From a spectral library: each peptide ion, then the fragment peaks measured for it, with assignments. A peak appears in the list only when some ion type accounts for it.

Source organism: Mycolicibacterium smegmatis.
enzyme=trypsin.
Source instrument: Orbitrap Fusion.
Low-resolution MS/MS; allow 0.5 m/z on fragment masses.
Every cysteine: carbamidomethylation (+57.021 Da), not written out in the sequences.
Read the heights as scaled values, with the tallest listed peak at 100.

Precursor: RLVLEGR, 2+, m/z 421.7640
687.4 [13] y6 M+1
686.4 [50] y6
668.3 [14] b6
640.4 [7] a6
612.3 [13] b5 M+1
611.4 [31] b5
594.3 [16] b5-NH3
574.4 [11] y5 M+1
573.3 [41] y5
482.3 [23] b4
474.3 [21] y4
465.3 [13] b4-NH3
454.3 [22] a4
369.3 [23] b3
361.3 [9] y3
352.2 [8] b3-NH3
341.3 [10] a3
253.1 [15] b2-NH3
232.2 [100] y2
215.1 [16] y2-NH3
175.1 [33] y1
157.1 [18] y1-H2O
129.1 [8] a1
Estimated confidence: 0.99

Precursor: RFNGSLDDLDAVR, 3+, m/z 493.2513
905.6 [44] b8
804.3 [21] y7 M+1
803.3 [32] y7
688.5 [31] y6
675.4 [22] b6
573.4 [38] y5
562.2 [63] b5
475.4 [47] b4
461.2 [32] y4 M+1
460.2 [100] y4
345.2 [82] y3
175.1 [76] y1
173.1 [31] y3^2
157.1 [32] y1-H2O
129.1 [66] a1
Estimated confidence: 0.99

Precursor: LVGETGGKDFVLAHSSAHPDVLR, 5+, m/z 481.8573
981.5 [31] y9
894.5 [17] y8
736.4 [15] y6
652.0 [22] y12^2
600.4 [31] y5 M+1
599.4 [100] y5
596.2 [21] b7-H2O
586.5 [16] y11-H2O^2
559.8 [35] y10^2
503.4 [14] y4 M+1
502.3 [34] y4
491.4 [29] y9^2
388.4 [15] y3 M+1
387.3 [55] y3
300.3 [59] y5^2
213.1 [38] b2
185.2 [94] a2
175.1 [47] y1
157.1 [16] y1-H2O
Estimated confidence: 0.99

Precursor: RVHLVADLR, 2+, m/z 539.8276
922.6 [3] y8
823.5 [3] y7
792.5 [15] b7 M+1
791.5 [64] b7
775.4 [3] b7-NH3 M+1
774.5 [12] b7-NH3
573.4 [3] y5
506.4 [4] b4
489.4 [3] b4-NH3
288.3 [100] y2
271.1 [7] y2-NH3
270.2 [3] y2-H2O
256.1 [3] b2
175.1 [18] y1
158.1 [4] y1-NH3
157.1 [4] y1-H2O
129.1 [6] a1
Estimated confidence: 0.99